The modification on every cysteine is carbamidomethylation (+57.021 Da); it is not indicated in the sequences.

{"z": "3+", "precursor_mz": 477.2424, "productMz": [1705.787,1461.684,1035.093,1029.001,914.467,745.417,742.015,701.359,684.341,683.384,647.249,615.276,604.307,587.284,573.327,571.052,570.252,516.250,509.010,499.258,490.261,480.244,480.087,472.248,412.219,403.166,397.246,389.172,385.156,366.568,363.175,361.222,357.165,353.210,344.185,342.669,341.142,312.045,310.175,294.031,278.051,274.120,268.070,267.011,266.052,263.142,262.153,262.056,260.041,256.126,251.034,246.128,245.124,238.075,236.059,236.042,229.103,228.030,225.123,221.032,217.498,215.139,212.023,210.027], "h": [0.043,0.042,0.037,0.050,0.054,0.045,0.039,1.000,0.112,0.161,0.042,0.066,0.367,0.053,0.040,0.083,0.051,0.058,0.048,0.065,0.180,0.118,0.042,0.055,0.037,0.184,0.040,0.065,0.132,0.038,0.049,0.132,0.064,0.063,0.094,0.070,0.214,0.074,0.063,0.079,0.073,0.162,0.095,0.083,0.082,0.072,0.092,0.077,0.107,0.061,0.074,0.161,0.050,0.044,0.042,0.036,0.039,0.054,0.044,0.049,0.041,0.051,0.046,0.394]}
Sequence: EICLNVPNEVSR
Reliability: 99%
PTMs: only the fixed ones; Formula: C59H100N18O21S; Calculated mass: 1428.7031 Da; Intensity explained: 42%; Bonds covered: 7 of 11; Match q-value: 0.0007; From protein: Ribosome biogenesis ATPase RIX7 (RIX7, Q07844); Order not fixed by the main ion series: E1-C3, N5-V6, S11-R12
Fragment matches: 262.153 is y_2, 361.222 is y_3, 490.261 is y_4, 604.307 is y_5, 701.359 is y_6, 914.467 is y_8, 403.166 is b_3, 516.250 is b_4, 245.124 is y_2-NH3, 472.248 is y_4-H2O, 587.284 is y_5-NH3, 684.341 is y_6-NH3, 342.669 is y_6-NH3++, 225.123 is b_2-H2O, 385.156 is b_3-H2O, 215.139 is a_2

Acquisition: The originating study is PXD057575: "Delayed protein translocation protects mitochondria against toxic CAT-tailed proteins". The sample derives from Saccharomyces cerevisiae. The sample: material: cells; treatment: GFP-Trap pull-down of NS-mtGFP; medium: SLac-Ura with 0.5% galactose; time: 20 h growth; extract: on-bead tryptic digest. Cleavage enzyme: trypsin. The data come from impact II. Multiply charged fragments may be listed at their singly charged m/z, since the data were charge-deconvoluted.